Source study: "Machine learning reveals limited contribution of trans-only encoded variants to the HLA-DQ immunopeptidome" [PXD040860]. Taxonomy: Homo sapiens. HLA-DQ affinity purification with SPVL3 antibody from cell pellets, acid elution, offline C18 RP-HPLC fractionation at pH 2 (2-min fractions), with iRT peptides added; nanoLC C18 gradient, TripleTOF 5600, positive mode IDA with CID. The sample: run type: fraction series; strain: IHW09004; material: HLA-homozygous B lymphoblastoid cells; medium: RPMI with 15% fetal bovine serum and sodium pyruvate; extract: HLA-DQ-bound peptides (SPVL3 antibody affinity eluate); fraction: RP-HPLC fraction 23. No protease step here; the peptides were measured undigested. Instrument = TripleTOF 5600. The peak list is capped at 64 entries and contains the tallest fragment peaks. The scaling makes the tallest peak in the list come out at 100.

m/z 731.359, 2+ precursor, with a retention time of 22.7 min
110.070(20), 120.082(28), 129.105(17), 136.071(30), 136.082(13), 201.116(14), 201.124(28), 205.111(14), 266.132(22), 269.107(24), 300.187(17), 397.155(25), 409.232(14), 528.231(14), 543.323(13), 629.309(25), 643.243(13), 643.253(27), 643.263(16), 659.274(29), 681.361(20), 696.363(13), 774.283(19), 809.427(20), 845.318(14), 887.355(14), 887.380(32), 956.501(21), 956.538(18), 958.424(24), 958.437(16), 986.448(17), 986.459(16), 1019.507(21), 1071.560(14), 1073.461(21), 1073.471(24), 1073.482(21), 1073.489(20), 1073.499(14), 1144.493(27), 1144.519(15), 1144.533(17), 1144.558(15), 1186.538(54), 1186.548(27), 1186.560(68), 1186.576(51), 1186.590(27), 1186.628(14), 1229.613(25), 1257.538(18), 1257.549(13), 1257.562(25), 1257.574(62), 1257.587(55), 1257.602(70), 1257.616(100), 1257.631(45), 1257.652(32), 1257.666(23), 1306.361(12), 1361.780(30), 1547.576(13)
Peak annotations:
205.111  y(2)+
201.124  b(2)+
300.187  b(3)+
681.361  b(6)+
809.427  b(7)+
956.501  b(8)+
1071.560  b(9)+
1186.560  b(10)+
1257.587  b(11)+
629.309  b(11)++
1144.519  y(10)-H2O+
110.070  imm H
120.082  imm F
Putative peptide: ISVLMHQFDDAVS
Probability: 0.99
Molecular formula: C64H100N16O21S | Theoretical neutral mass: 1460.6970 Da | Explained intensity: 21% | Bond coverage: 8 of 12 | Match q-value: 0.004 | Taxon: Homo sapiens | Measured neutral mass: 1460.703 Da | Order taken from the database: I1-S2, L4-H6, V12-S13